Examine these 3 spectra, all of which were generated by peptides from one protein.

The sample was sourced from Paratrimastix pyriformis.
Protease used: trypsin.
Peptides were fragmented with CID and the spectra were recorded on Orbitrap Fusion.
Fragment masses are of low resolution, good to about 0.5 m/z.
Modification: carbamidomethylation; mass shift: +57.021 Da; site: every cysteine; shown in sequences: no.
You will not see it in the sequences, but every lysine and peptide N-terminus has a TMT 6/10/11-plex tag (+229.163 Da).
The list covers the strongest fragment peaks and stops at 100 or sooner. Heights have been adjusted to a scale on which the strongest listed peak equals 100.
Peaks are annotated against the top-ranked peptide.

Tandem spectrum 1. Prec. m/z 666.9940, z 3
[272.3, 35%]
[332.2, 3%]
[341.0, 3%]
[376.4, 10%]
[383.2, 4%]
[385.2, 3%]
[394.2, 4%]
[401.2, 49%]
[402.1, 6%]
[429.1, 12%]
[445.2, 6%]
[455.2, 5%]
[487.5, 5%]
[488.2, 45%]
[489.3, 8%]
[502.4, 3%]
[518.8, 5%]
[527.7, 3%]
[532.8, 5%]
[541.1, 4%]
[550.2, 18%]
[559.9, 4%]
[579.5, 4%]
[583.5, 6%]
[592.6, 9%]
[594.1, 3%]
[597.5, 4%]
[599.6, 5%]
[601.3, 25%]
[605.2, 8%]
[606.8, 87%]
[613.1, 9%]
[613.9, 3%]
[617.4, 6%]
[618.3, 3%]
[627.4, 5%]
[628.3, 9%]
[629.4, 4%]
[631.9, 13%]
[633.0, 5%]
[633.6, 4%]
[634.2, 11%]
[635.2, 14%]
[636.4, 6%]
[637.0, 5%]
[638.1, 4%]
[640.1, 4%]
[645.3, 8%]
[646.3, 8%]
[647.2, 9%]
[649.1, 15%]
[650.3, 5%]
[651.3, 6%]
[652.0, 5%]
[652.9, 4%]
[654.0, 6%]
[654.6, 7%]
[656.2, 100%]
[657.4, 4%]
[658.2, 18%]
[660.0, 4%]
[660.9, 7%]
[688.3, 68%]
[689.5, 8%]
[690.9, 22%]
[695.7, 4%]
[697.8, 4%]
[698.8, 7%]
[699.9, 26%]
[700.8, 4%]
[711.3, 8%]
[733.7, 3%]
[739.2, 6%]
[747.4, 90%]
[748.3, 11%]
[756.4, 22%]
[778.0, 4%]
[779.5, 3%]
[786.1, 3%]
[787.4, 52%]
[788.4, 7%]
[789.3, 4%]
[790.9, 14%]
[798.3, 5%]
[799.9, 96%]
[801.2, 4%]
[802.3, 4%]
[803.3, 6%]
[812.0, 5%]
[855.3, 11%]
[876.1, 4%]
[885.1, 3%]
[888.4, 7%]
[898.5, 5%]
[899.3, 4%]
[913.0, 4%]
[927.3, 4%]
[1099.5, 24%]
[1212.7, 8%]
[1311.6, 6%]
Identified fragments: y(2) +PR = 272.3; y(3) +E = 401.2; y(4) +S = 488.2; y(5) +I = 601.3; y(6) +S = 688.3; y(7) +V = 787.4; b(4) = 711.3; b(5) +S = 798.3; b(6) +E = 927.3; b(8) +DG = 1099.5; b(8)^2 = 550.2; b(9) +I = 1212.7; b(9)^2 = 606.8; b(10) +V = 1311.6; b(10)^2 = 656.2; b(11)^2 +S = 699.9; b(12)^2 +I = 756.4; b(13)^2 +S = 799.9; b(10)-H2O^2 = 647.2; b(11)-H2O^2 = 690.9; b(12)-H2O^2 = 747.4; b(13)-H2O^2 = 790.9; b(14)-H2O^2 = 855.3; y(3) isotope = 402.1; y(4) isotope = 489.3; y(6) isotope = 689.5; y(7) isotope = 788.4
Top candidate: YSCASEDGIVSISEPR
Chance of being right: 99%
Other candidates: n/a

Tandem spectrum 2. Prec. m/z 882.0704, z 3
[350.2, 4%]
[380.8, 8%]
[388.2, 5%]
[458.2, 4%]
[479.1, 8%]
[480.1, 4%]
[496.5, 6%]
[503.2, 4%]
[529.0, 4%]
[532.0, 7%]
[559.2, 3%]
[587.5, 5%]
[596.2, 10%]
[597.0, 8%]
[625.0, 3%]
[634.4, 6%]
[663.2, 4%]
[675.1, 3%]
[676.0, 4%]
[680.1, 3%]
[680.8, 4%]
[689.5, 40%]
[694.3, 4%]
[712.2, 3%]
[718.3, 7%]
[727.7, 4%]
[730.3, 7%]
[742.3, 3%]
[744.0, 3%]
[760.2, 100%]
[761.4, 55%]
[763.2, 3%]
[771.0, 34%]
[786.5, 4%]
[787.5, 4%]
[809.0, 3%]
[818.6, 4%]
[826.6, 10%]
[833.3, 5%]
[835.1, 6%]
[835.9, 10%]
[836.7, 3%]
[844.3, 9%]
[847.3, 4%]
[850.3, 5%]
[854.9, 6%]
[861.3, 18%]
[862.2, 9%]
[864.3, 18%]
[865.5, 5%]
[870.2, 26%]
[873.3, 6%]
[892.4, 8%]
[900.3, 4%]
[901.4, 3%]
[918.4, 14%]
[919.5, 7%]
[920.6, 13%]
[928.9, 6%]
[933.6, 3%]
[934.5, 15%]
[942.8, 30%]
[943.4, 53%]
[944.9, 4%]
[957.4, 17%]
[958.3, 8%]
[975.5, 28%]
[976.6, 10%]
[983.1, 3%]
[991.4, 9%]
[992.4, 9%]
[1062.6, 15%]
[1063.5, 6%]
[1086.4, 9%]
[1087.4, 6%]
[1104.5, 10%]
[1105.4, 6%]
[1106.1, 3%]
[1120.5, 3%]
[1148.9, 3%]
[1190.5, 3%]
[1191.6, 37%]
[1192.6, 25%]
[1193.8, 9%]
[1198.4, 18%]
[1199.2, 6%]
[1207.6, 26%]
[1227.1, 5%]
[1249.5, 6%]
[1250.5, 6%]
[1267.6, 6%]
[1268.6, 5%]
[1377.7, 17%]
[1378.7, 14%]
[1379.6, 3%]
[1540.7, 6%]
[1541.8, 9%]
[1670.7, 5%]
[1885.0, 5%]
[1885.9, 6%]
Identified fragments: y(4) = 388.2; y(5) +D = 503.2; y(6) +C = 663.2; y(7) +P = 760.2; y(7)^2 = 380.8; y(8) +T = 861.3; y(9) +G = 918.4; y(10) +G = 975.5; y(11) +E = 1104.5; y(12) +Y = 1267.6; y(12)^2 = 634.4; b(2) +VE = 458.2; b(6) = 787.5; b(9) +GFA = 1062.6; b(10) +E = 1191.6; b(11) +W = 1377.7; b(11)^2 = 689.5; b(12) +Y = 1540.7; b(12)^2 = 771.0; b(13)^2 +E = 835.9; b(14)^2 +G = 864.3; b(16) +GT = 1885.0; b(16)^2 = 942.8; y(7)-H2O = 742.3; y(10)-H2O = 957.4; y(11)-H2O = 1086.4; y(17)-H2O^2 = 920.6; b(13)-H2O^2 or b(7)-H2O = 826.6; b(7) or y(8)-NH3 = 844.3; b(8) or b(17)^2 = 991.4; y(8) isotope = 862.2; y(9) isotope = 919.5; y(10)-H2O isotope = 958.3; y(10) isotope = 976.6; b(9) isotope = 1063.5; y(11)-H2O isotope = 1087.4; y(11) isotope = 1105.4; b(10) isotope = 1192.6; y(12) isotope = 1268.6; b(11) isotope = 1378.7; b(16) isotope = 1885.9
Top candidate: VETGNGGFAEWYEGGTPCDGVGR
Chance of being right: 99%
Other candidates: n/a

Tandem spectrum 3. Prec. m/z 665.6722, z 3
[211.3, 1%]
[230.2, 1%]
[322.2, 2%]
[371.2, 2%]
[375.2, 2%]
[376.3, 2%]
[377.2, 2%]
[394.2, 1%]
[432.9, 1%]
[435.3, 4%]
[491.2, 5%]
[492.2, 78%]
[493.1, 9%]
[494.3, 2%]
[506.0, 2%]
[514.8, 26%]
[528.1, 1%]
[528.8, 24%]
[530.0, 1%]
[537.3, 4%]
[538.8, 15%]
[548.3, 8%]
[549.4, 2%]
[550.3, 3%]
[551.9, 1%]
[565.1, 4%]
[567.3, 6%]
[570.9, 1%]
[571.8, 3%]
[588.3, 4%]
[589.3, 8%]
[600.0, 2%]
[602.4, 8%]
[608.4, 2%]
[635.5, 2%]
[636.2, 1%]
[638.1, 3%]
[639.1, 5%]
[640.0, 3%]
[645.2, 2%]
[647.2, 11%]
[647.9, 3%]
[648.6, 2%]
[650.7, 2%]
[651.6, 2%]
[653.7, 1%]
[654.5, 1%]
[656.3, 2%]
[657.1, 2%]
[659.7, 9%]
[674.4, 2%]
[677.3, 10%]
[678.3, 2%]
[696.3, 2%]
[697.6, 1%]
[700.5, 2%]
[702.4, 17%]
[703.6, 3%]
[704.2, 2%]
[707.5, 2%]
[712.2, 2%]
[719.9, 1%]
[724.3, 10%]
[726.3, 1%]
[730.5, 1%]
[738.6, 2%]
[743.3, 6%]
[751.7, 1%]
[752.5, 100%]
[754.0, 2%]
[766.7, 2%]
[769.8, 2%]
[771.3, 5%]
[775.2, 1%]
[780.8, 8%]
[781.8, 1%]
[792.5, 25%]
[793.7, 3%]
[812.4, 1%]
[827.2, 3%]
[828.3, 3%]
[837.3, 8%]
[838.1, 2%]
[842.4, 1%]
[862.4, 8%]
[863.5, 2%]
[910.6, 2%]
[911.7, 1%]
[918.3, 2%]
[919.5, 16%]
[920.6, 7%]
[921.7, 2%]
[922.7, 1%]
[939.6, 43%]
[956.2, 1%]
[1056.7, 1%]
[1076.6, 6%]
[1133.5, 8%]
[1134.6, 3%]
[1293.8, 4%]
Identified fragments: y(2) +FR = 322.2; y(3) +L = 435.3; y(4) +L = 548.3; y(5) +E = 677.3; y(6) +D = 792.5; y(7) +F = 939.6; y(8) +H = 1076.6; y(8)^2 = 538.8; y(9) +G = 1133.5; y(9)^2 = 567.3; y(10)^2 +C = 647.2; y(12)^2 +PL = 752.5; b(1) +F = 377.2; b(2) +D = 492.2; b(3) +P = 589.3; b(4) +L = 702.4; b(5) +C = 862.4; b(6) +G = 919.5; b(7)^2 +H = 528.8; b(8)^2 +F = 602.4; b(10)^2 +DE = 724.3; b(11)^2 +L = 780.8; b(12)^2 +L = 837.3; b(2) isotope = 493.1; y(4) isotope = 549.4; y(5) isotope = 678.3; b(5) isotope = 863.5; b(6) isotope = 920.6; y(9) isotope = 1134.6
Top candidate: FDPLCGHFDELLFR
Chance of being right: 99%
Other candidates: n/a

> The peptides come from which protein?
Ribosomal RNA processing protein 36 (PAPYR_2687, A0ABQ8UNV0).

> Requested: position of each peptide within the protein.
VETGNGGFAEWYEGGTPCDGVGR (759-781), YSCASEDGIVSISEPR (787-802), FDPLCGHFDELLFR (969-982).

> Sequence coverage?
They cover 5% of the protein, 53 of its 1132 residues.